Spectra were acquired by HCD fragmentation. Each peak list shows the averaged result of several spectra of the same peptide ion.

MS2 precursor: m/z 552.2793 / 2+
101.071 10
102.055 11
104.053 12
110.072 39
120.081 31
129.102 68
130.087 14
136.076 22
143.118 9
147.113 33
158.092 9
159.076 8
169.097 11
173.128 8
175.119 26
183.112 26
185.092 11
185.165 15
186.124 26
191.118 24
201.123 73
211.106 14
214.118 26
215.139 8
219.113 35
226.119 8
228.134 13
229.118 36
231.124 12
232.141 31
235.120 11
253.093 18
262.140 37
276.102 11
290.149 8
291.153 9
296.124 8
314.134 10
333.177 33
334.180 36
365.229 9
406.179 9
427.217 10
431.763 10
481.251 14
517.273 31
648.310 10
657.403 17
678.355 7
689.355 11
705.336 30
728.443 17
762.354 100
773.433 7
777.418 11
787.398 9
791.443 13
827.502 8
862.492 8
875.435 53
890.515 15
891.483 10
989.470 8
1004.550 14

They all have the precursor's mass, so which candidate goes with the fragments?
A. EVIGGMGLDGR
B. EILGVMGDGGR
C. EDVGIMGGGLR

Answer: A
Compare the matched b and y ions: 8 for A, 2 for B and 1 for C.

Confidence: firm, 99%
Explained peaks:
ion	m/z
a1	102.055
immonium M	104.053
y1-NH3	158.092
y1	175.119
a2	201.123
b2-H2O	211.106
IGG internal	228.134
b2	229.118
y2	232.141
y5	517.273
y6	648.310
y7	705.336
y8	762.354
y9	875.435